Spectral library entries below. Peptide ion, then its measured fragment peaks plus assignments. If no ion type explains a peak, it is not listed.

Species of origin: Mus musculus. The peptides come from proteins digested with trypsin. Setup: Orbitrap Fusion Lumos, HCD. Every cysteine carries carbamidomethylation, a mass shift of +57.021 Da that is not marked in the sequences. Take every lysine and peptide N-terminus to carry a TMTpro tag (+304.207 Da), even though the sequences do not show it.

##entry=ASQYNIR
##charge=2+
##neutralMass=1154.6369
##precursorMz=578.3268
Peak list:
136.076  52 immonium Y
158.092  19 y1-NH3
175.119  100 y1
271.177  19 y2-NH3
288.203  16 y2
305.215  28 intact tag
348.258  9 a1
376.253  32 b1
385.219  17 y3-NH3
402.245  13 y3
463.284  20 b2
565.309  10 y4
569.323  16 precursor-H2O++
569.813  13 precursor-NH3++
573.336  11 b3-H2O
591.344  97 b3
726.413  12 a4
754.408  48 b4
780.399  33 y6
840.450  14 a5
868.450  68 b5
Chance of being right: 0.99